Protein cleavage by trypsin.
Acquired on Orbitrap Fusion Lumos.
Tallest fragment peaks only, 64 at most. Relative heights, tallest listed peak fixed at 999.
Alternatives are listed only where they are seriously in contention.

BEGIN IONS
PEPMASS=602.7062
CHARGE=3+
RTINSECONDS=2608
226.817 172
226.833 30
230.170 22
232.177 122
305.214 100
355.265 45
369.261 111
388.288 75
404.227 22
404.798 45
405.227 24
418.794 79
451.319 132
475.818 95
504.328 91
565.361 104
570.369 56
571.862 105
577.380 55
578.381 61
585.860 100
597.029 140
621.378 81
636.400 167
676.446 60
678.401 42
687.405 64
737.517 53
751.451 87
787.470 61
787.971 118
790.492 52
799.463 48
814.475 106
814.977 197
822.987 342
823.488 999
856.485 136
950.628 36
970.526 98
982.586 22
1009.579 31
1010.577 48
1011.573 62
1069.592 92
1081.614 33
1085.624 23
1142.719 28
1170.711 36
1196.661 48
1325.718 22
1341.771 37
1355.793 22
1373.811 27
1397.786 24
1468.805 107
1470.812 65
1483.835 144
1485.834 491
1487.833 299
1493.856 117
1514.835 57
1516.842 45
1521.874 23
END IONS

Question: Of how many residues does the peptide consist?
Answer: 8 residues.

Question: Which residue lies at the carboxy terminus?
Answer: Lysine (K)

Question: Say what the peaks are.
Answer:
ion	m/z
y1 +K[+304.2071]	451.319
y2 +N	565.361
y3 +A	636.400
y4 +Y	799.463
y5 +G	856.485
y6 +N	970.526
y7 +V	1069.592
b1 +[+304.2071]-K[+304.2071]	737.517
b1(2+)	369.261
b2(2+) +V	418.794
b3 +N	950.628
b3(2+)	475.818
b4(2+) +G	504.328
b5 +Y	1170.711
b5(2+)	585.860
b6(2+) +A	621.378
b7 +N	1355.793
b7(2+)	678.401
a5	1142.719
p-NH3(3+)	597.029
cleaved tag	305.214

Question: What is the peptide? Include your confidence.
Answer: [+304.2071]-K[+304.2071]VNGYANK[+304.2071]
Match probability: 99%